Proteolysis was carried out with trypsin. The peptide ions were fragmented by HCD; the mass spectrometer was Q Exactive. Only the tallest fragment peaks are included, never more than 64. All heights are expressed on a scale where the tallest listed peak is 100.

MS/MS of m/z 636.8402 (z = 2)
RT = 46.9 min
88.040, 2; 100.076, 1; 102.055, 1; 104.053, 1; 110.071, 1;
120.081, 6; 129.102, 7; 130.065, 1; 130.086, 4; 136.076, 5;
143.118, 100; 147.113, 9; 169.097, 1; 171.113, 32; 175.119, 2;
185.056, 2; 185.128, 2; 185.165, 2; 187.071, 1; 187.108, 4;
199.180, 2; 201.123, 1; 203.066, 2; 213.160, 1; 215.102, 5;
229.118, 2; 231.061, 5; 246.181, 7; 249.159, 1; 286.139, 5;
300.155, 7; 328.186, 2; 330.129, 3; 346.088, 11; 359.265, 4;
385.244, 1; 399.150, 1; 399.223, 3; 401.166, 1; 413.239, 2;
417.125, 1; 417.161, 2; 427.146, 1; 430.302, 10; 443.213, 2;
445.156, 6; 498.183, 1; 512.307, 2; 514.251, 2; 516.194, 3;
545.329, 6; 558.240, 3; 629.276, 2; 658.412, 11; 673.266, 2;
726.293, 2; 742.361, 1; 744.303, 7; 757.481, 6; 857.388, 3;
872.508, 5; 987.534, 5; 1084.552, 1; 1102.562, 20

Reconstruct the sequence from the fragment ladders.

Precursor (2+) at m/z 636.8402: neutral mass 1271.666 Da.

Start at 19.018 (water plus a proton) and follow the y series from the C-terminus:
y1 147.113: +128.095 = K
y2 246.181: +99.068 = V
y3 359.265: +113.084 = L/I
y4 430.302: +71.037 = A
y5 545.329: +115.027 = D
y6 658.412: +113.083 = L/I
y7 757.481: +99.069 = V
y8 872.508: +115.027 = D
y9 987.534: +115.026 = D
y10 1102.562: +115.028 = D
MH+ exceeds the last y ion by 170.11, corresponding to a gap that fits A + V, or G + L/I (order open)

Here is the b series, read from the N-terminus and starting from a proton (1.007):
b2 171.113: +170.106 = a gap that fits A + V, or G + L/I (order open)
b3 286.139: +115.026 = D
b4 401.166: +115.027 = D
b5 516.194: +115.028 = D

The steps fix {170.106}DDDVLDALVK, where a mass stands for residues that they leave open. L is written for L/I.

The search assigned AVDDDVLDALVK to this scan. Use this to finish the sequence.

AV weighs 170.106, for the gap of 170.106.
Its calculated mass is 1271.661 Da, and the precursor gives 1271.666.

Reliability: 0.99
Marked peaks: 143.118 a2 | 171.113 b2 | 1102.562 y10 | 346.088 int(DDD) | 658.412 y6 | 430.302 y4 | 147.113 y1 | 300.155 int(LDA) | 129.102 y1-18 | 246.181 y2 | 445.156 int(VDDD) | 545.329 y5 | 757.481 y7 | 987.534 y9 | 215.102 int(VD) | 286.139 b3 | 872.508 y8 | 231.061 int(DD) | 359.265 y3 | 130.086 y1-17 | 187.108 int(VD-28) | 516.194 b5 | 399.223 int(VLDA) | 330.129 int(VDD) | 413.239 int(LDAL) | 203.066 int(DD-28) | 328.186 int(DVL) | 229.118 int(LD) | 185.165 int(VL-28) | 443.213 int(DDVL) | 185.128 int(AL) | 88.040 imm. D | 498.183 b5-18 | 401.166 b4 | 213.160 int(VL) | 187.071 int(DA) | 201.123 int(LD-28) | 1084.552 y10-18